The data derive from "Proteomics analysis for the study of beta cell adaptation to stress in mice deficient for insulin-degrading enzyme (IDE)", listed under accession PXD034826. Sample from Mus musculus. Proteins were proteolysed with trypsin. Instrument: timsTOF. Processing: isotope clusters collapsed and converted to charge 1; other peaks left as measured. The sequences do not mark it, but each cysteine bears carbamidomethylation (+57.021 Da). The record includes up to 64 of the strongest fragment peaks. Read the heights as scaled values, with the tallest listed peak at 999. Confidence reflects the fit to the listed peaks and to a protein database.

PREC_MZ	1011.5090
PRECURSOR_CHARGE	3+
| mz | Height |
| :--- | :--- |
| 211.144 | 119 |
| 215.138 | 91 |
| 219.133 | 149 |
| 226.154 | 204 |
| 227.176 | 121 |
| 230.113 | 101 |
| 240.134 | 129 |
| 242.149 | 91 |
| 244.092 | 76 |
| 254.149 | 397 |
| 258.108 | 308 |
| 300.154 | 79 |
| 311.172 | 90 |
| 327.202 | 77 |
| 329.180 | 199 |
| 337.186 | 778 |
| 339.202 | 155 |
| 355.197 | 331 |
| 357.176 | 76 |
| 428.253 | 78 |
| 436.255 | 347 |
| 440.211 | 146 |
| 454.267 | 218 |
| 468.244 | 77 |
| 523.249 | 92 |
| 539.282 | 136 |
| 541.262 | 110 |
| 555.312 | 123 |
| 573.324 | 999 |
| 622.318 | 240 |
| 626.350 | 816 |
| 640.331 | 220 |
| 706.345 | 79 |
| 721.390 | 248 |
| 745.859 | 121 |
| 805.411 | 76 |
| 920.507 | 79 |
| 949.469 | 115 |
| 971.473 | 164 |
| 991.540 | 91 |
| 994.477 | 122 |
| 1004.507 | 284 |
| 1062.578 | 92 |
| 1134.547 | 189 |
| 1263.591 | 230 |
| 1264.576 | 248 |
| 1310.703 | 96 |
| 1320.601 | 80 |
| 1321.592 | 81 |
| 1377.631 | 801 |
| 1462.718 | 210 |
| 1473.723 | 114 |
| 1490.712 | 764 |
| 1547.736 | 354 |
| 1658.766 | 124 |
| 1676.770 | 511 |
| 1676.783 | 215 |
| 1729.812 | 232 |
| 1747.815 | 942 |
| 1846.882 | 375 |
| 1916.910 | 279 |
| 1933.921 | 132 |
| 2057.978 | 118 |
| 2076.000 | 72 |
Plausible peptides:
1. ILTVEDHYYEGGIGEAVSAAVVGEPGVTVT | almost certain
Mods: none
Calculated monoisotopic mass: 3031.5026 Da
Precursor mass error: +0.8 ppm
Matched intensity: 60%
Backbone bonds with an ion: 15 of 29
Protein: Transketolase (Tkt, P40142)
Protein positions: 556-585
Organism: Mus musculus
Precursor neutral mass: 3031.505 Da
Peptide ends: one end was not made by the enzyme
Fragment ions: 219.133 [y2+], 573.324 [y6+], 227.176 [b2+], 971.473 [b8+], 1134.547 [b9+], 1263.591 [b10+], 1320.601 [b11+], 1377.631 [b12+], 1490.712 [b13+], 745.859 [b13++], 1547.736 [b14+], 1676.783 [b15+], 1747.815 [b16+], 1846.882 [b17+], 1933.921 [b18+], 2076.000 [b20+], 555.312 [y6-H2O+], 1658.766 [b15-H2O+], 1729.812 [b16-H2O+], 2057.978 [b20-H2O+], 1462.718 [a13+], 215.138 [internal LT], 230.113 [internal SAA], 242.149 [internal AAV], 244.092 [internal EGG], 254.149 [internal PGV], 258.108 [internal GEA], 300.154 [internal IGE], 327.202 [internal AVVG], 329.180 [internal AVSA], 355.197 [internal PGVT], 357.176 [internal EGGI], 454.267 [internal PGVTV], 1264.576 [b10+ isotope], 1321.592 [b11+ isotope]